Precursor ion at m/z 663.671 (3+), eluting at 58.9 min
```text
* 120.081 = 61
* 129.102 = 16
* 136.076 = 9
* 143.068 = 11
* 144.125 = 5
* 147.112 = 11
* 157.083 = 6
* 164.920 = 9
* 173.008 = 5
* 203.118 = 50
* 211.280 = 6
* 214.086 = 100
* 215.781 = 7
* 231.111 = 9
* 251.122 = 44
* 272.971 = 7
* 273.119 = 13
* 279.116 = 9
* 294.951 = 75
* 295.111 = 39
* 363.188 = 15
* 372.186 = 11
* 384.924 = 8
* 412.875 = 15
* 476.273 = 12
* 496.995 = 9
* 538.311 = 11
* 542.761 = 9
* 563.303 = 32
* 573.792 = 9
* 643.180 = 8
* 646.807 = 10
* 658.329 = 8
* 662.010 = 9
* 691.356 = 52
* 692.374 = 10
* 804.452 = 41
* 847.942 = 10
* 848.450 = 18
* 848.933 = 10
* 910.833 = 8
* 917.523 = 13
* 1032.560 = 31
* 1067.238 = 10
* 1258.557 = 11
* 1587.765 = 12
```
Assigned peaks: 147.112 is y1 +K, 363.188 is y3 +SE, 476.273 is y4 +L, 563.303 is y5 +S, 691.356 is y6 +Q, 804.452 is y7 +L, 917.523 is y8 +L, 1032.560 is y9 +D, 847.942 is y15++, 295.111 is b2 +FM(ox), 129.102 is y1-H2O, 231.111 is b2-CH4SO, 273.119 is int. NSA, 372.186 is int. NSAV, 120.081 is F immonium, 136.076 is Y immonium, 848.450 is y15++ isotope
Leading candidate: FM(ox)NSAVYKDLLQSLSEK [99%]
Modifications: oxidation on M2 | Formula: C88H141N21O29S | Calculated mass: 1987.9925 Da | Share of listed intensity explained: 44% | Taxon: Homo sapiens | Precursor neutral mass: 1987.991 Da | Residues whose order the peaks leave open: F1-M2, N3-K8, S15-E16

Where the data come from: Sample from Homo sapiens. Protease: trypsin. Fragmentation type: HCD.